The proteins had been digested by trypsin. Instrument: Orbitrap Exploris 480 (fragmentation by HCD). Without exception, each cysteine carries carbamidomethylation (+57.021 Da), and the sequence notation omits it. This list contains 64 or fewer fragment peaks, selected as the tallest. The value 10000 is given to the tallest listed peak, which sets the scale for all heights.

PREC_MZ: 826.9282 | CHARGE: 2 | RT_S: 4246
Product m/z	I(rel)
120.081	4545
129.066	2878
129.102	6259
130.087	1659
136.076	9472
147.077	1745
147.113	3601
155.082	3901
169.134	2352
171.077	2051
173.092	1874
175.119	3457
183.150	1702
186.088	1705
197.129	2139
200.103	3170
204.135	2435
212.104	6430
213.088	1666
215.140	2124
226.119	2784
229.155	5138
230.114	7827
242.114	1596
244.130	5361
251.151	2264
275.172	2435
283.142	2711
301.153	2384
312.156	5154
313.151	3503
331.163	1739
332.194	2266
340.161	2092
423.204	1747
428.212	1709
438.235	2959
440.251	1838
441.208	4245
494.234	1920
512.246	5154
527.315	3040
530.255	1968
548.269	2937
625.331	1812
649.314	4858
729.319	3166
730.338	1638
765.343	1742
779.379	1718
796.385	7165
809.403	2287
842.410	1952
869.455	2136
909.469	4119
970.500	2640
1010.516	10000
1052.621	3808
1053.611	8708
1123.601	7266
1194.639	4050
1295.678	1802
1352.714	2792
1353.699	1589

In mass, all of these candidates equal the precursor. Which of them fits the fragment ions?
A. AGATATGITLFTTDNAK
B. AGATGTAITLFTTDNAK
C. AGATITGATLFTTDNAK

Option: B; peptide: AGATGTAITLFTTDNAK.

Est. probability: 0.99
Fragment matches: {"120.081": "imm(F)", "129.066": "b2", "129.102": "y1-H2O", "130.087": "y1-NH3", "147.113": "y1", "200.103": "b3", "212.104": "internal-GAT-H2O", "230.114": "internal-GAT", "283.142": "b4-H2O", "301.153": "b4", "331.163": "internal-ATGT", "332.194": "y3", "340.161": "b5-H2O", "441.208": "b6-H2O", "512.246": "b7-H2O", "530.255": "b7", "548.269": "y5", "625.331": "b8-H2O", "649.314": "y6", "796.385": "y7", "909.469": "y8", "1010.516": "y9", "1123.601": "y10", "1194.639": "y11", "1295.678": "y12", "1352.714": "y13"}
Probably co-isolated: LHTETM[Oxidation]IANEGMYTGQFVYAGK (3+), giving y2 204.135, b2 251.151, y3 275.172, y4 438.235, b6 729.319, b7 842.410, y8 869.455, y9 970.500